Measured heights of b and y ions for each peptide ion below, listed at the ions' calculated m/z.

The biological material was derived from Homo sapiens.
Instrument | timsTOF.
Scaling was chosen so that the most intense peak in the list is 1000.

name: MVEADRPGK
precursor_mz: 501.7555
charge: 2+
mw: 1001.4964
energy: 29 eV
mz_array: [301.187,360.159,457.288,572.315,643.352,702.324,772.395,856.398,871.463]
intensity_array: [650,227,217,286,527,527,1000,350,537]
annotation: ["y3","b3","y4","y5","y6","b6","y7","b8","y8"]

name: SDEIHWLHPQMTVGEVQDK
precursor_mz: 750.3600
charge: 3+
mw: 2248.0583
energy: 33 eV
mz_array: [262.140,332.109,387.703,390.198,438.227,445.193,489.267,509.741,582.252,616.303,622.296,675.331,687.817,738.340,741.375,768.331,774.399,787.875,834.414,875.447,880.907,881.415,902.944,959.486,994.470,1006.487,1018.474,1231.599,1368.658]
intensity_array: [358,348,544,495,358,245,279,755,603,1000,637,451,544,402,456,304,289,235,431,471,358,338,353,485,289,284,387,235,294]
annotation: ["y2","b3","y7²⁺","y3","y8²⁺","b4","y4","b8²⁺","b5","y11²⁺","b10²⁺","y6","b11²⁺","b12²⁺","y13²⁺","b6","y7","b13²⁺","y14²⁺","y8","b15²⁺","b7","y15²⁺","y16²⁺","b17²⁺","y9","b8","y11","y12"]

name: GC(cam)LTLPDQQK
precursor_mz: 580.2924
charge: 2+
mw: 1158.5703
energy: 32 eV
mz_array: [275.171,331.143,432.191,518.257,545.275,615.310,728.394,829.441,885.413,942.525,1013.472,1102.556]
intensity_array: [414,286,300,538,467,848,529,186,219,1000,471,152]
annotation: ["y2","b3","b4","y4","b5","y5","y6","y7","b8","y8","b9","y9"]

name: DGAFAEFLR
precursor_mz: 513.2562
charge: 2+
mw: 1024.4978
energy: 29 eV
mz_array: [244.093,288.203,391.161,435.271,564.314,635.351,782.420,853.457,910.478]
intensity_array: [248,200,200,133,1000,569,410,84,142]
annotation: ["b3","y2","b4","y3","y4","y5","y6","y7","y8"]

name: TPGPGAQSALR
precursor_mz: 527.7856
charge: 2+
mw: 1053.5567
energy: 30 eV
mz_array: [199.108,256.129,288.203,353.182,359.240,410.203,446.272,481.241,574.331,609.299,645.368,696.331,702.389,767.368,799.442,856.464,880.452,953.516]
intensity_array: [73,47,18,45,49,38,172,26,286,35,133,15,657,24,527,1000,30,31]
annotation: ["b2","b3","y2","b4","y3","b5","y4","b6","y5","b7","y6","b8","y7","b9","y8","y9","b10","y10"]

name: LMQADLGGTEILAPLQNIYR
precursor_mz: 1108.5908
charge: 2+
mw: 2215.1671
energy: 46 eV
mz_array: [338.182,373.190,444.228,451.266,559.254,565.309,672.339,693.368,729.360,887.429,903.505,974.542,1016.472,1087.626,1129.556,1200.710,1242.640,1313.677,1329.753,1430.800,1487.822,1523.814,1544.843]
intensity_array: [737,646,451,782,767,286,534,534,579,962,1000,564,978,391,564,331,549,865,511,361,248,271,496]
annotation: ["y2","b3","b4","y3","b5","y4","b6","y5","b7","b9","y7","y8","b10","y9","b11","y10","b12","b13","y11","y12","y13","b15","y14"]

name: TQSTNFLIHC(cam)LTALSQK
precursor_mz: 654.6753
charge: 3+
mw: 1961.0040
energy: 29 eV
mz_array: [475.287,529.277,546.325,642.361,679.305,772.916,792.389,866.956,905.473,920.487,930.985,1057.546,1202.562]
intensity_array: [213,573,412,398,294,375,142,1000,265,464,384,327,90]
annotation: ["y4","y9²⁺","y5","y11²⁺","b6","y13²⁺","b7","y15²⁺","b8","y8","y16²⁺","y9","b10"]

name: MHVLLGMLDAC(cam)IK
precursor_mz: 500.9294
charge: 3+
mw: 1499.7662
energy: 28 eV
mz_array: [260.197,269.107,368.175,420.228,481.259,491.265,594.343,606.292,651.365,719.376,782.405,907.438,1081.553]
intensity_array: [798,1000,412,546,739,521,252,756,899,739,723,269,328]
annotation: ["y2","b2","b3","y3","b4","y4","b5","y5","b6","y6","b7","y8","b10"]